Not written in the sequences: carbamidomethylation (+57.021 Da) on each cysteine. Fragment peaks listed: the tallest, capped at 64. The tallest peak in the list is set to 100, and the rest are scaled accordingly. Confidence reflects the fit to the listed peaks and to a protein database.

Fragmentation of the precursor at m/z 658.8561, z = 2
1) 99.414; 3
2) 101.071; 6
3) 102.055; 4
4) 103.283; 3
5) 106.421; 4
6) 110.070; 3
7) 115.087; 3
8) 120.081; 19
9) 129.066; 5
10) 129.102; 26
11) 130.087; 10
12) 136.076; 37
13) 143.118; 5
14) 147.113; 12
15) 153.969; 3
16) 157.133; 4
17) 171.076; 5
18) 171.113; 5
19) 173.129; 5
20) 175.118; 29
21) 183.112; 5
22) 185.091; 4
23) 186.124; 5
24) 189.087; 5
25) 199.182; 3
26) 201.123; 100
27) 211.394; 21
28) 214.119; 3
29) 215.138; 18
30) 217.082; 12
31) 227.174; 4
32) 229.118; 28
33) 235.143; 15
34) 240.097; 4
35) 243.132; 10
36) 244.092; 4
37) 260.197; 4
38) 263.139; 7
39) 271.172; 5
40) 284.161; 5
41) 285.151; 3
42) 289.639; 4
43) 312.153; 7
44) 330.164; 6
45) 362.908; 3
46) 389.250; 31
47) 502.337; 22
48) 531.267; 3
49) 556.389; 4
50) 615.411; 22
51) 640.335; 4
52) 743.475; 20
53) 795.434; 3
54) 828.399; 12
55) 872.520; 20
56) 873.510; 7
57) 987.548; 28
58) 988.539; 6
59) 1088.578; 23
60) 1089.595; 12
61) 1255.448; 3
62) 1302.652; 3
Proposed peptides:
1. DLTDEQLITLR (0.99)
Chemical formula: C56H97N15O21
Calculated mass: 1315.6983 Da
Bond coverage: 8 of 10
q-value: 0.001
Measured neutral mass: 1315.698 Da
Annotated peaks: [(101.07, "imm Q"), (102.06, "imm E"), (175.12, "y1"), (189.09, "int TD-CO"), (199.18, "int LI-CO"), (201.12, "a2"), (215.14, "int LT"), (217.08, "int TD"), (227.17, "int LI"), (229.12, "b2"), (271.17, "y2-NH3"), (312.15, "b3-H2O"), (330.16, "b3"), (389.25, "y3"), (502.34, "y4"), (615.41, "y5"), (743.48, "y6"), (872.52, "y7"), (987.55, "y8"), (1088.58, "y9")]

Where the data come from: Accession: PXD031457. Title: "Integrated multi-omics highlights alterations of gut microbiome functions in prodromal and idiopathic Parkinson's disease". Fecal proteins reduced (DTT), alkylated (iodoacetamide), SP3 bead clean-up, trypsin digestion, two peptide elution fractions; nanoLC on Acclaim PepMap C18 coupled via TriVersa NanoMate to Q Exactive HF, full MS 350-1550 m/z at 120,000 resolution, label-free. Experimental condition: organism: human gut metagenome; material: feces; clinical group: idiopathic REM sleep behaviour disorder. Protease for the digest: trypsin. Run on Q Exactive HF.